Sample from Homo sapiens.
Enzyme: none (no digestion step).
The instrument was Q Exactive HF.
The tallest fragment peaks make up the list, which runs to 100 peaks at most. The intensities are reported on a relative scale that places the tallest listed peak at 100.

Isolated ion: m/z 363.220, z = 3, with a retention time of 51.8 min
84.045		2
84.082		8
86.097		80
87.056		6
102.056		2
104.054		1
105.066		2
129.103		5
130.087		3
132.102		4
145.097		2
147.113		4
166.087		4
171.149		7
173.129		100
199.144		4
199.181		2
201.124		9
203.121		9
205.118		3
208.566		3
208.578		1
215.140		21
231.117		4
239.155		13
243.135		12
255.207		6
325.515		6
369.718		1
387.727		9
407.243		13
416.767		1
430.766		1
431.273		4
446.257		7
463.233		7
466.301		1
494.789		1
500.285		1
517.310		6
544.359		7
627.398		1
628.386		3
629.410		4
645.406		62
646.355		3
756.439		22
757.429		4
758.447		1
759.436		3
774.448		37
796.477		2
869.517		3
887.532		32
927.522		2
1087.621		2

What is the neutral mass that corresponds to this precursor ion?
Mass (neutral) 1086.638 Da, computed as (m/z − 1.00728) × 3.

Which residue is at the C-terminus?
Residue: lysine (K).

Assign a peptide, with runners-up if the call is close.
SIIETLRQK
Assignment confidence: 0.99

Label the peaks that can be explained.
imm. E-H2O 84.045, imm. K-NH3 84.082, imm. L/I 86.097, imm. E 102.056, y1-H2O 129.103, y1-NH3 130.087, y1 147.113, a2 173.129, b2 201.124, internal TL 215.140, internal IE 243.135, y6 2+ 387.727, b7 2+ 407.243, y3 431.273, internal ETLR 500.285, y4 544.359, y5-H2O 627.398, y5 645.406, y6-H2O 756.439, y6-NH3 757.429, y6 774.448, y7-H2O 869.517, y7 887.532

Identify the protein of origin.
Heat shock protein HSP 90-alpha (HSP90AA1, P07900), residues 641 to 649.